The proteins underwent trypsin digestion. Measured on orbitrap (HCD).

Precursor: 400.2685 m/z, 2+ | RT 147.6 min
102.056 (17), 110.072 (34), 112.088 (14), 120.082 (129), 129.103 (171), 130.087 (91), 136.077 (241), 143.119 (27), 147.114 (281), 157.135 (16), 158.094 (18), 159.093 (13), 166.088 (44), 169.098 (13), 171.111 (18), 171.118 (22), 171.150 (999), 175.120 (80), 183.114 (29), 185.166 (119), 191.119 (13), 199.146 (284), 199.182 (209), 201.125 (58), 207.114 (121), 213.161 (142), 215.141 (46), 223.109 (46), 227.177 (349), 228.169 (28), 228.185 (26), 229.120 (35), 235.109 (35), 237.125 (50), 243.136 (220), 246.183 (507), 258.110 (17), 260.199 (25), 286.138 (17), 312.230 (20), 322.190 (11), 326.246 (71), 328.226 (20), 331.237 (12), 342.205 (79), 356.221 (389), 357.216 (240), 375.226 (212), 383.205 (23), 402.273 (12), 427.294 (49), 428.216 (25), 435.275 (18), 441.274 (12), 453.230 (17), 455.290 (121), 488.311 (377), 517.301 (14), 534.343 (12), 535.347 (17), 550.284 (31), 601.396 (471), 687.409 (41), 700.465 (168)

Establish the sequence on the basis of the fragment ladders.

Precursor m/z 400.2685, charge 2+, neutral mass 798.522 Da.

Beginning at water plus a proton (19.018), read the y ions from the C-terminus:
y1 147.114: +128.096 = K
y2 246.183: +99.069 = V
y3 375.226: +129.043 = E
y4 488.311: +113.085 = L/I
y5 601.396: +113.085 = L/I
y6 700.465: +99.069 = V
Interval from the last y ion to the full peptide (MH+): 99.06 = V

b-ion ladder, read starting at the N-terminus, from a single proton (1.007):
b2 199.146: +198.139 = possibly V + V
b3 312.230: +113.084 = L/I

Peptide: VVILEVK | calculated mass: 798.521 Da. The masses do not tell L from I, so that choice is not read from the ladders.

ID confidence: very high, 99%
Fragment matches:
* 102.056 = imm. E
* 129.103 = y(1)-H2O
* 130.087 = y(1)-NH3
* 147.114 = y(1)
* 171.150 = a(2)
* 185.166 = VI-CO internal
* 199.146 = b(2)
* 199.182 = IL-CO internal
* 201.125 = EV-CO internal
* 213.161 = VI internal
* 215.141 = LE-CO internal
* 227.177 = IL internal
* 229.120 = EV internal
* 243.136 = LE internal
* 246.183 = y(2)
* 312.230 = b(3)
* 326.246 = VIL internal
* 342.205 = LEV internal
* 356.221 = ILE internal
* 357.216 = y(3)-H2O
* 375.226 = y(3)
* 455.290 = VILE internal
* 488.311 = y(4)
* 601.396 = y(5)
* 700.465 = y(6)